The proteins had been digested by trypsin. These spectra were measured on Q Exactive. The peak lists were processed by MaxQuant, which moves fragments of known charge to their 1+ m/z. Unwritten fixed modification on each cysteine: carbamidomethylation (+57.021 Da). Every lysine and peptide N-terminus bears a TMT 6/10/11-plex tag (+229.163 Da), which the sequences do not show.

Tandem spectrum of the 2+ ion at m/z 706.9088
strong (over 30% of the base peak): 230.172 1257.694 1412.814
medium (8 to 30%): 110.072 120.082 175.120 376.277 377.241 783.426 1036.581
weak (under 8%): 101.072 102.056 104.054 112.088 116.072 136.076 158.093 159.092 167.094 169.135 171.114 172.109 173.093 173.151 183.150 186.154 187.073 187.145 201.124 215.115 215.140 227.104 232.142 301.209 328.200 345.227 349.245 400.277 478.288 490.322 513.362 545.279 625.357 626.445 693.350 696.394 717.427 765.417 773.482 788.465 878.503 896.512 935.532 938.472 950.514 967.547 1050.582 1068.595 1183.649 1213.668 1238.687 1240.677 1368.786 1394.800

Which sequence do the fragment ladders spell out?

With a charge of 2+, the precursor at m/z 706.9088 amounts to 1411.803 Da as a neutral molecule.

y ladder (C-terminus first), start = water + proton (19.018):
y1 175.120: +156.102 = R
y2 232.142: +57.022 = G
y3 345.227: +113.085 = L/I
y? 717.427: +372.200 = a gap of unknown composition
y? 788.465: +71.038 = A
y? 935.532: +147.067 = F
y? 1036.581: +101.049 = T
Taking the last y ion from MH+ leaves 376.23 = F with the terminal +229.16

b series, read from the N-terminus, beginning at a proton (1.007):
b1 377.241: +376.234 = F with the terminal +229.16
b2 478.288: +101.047 = T
b3 625.357: +147.069 = F
b4 696.394: +71.037 = A
b5 783.426: +87.032 = S
b6 896.512: +113.086 = L/I
b7 967.547: +71.035 = A
b8 1068.595: +101.048 = T
From the final b ion to the full peptide (MH+, water subtracted): 326.20 = a gap of unknown composition

The peptide FTFASLATLGR is the match, with a theoretical mass of 1411.803 Da. The ladders do not distinguish L from I.

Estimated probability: 99%
Labelled peaks: p 1412.814; intact tag 230.172; y1 175.120; imm F 120.082; b5 783.426; y10 1036.581; b1 377.241; b5-H2O 765.417; b4 696.394; a1 349.245; b7 967.547; y1-NH3 158.093; b2 478.288; b6 896.512; imm R-NH3 112.088; y8 788.465; b6-H2O 878.503; b3 625.357; y9 935.532; y2-NH3 215.115; b8 1068.595; y7 717.427; b8-H2O 1050.582; y2 232.142; y3-NH3 328.200; y3 345.227